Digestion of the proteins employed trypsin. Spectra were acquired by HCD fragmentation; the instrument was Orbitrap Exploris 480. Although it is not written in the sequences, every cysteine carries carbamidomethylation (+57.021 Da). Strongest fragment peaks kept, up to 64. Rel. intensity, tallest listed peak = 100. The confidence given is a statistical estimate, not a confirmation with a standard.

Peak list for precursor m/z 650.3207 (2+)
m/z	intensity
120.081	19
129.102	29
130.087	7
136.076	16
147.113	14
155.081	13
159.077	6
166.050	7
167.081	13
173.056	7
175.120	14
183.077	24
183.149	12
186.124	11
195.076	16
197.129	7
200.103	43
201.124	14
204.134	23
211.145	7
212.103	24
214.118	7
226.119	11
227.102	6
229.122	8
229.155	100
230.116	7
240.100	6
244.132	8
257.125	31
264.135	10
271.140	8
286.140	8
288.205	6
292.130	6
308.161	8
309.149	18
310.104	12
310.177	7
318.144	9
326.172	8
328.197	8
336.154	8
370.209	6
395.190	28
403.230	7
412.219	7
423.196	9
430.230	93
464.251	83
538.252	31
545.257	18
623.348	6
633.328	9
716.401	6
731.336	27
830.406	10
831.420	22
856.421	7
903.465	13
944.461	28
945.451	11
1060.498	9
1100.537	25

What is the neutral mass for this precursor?
1298.627 Da, the result of (m/z minus 1.00728) times 2.

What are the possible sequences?
1. AQGVNVWDPEGK (confidence 99%)

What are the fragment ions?
y1-H2O+ (129.102) | y1-NH3+ (130.087) | y1+ (147.113) | b2-NH3+ (183.077) | y2-H2O+ (186.124) | b2+ (200.103) | y2+ (204.134) | b3-NH3+ (240.100) | b3+ (257.125) | int GVN (271.140) | int GVNV (370.209) | y4-H2O+ (412.219) | y4+ (430.230) | y5+ (545.257) | y6+ (731.336) | y7+ (830.406) | y10+ (1100.537)

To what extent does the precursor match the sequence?
The calculated value is m/z 650.3200, and the resulting error is +1.0 ppm.

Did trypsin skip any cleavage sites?
Missed sites: 0.

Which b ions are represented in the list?
b2 and b3.

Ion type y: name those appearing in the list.
y1, y2, y4, y5, y6, y7 and y10.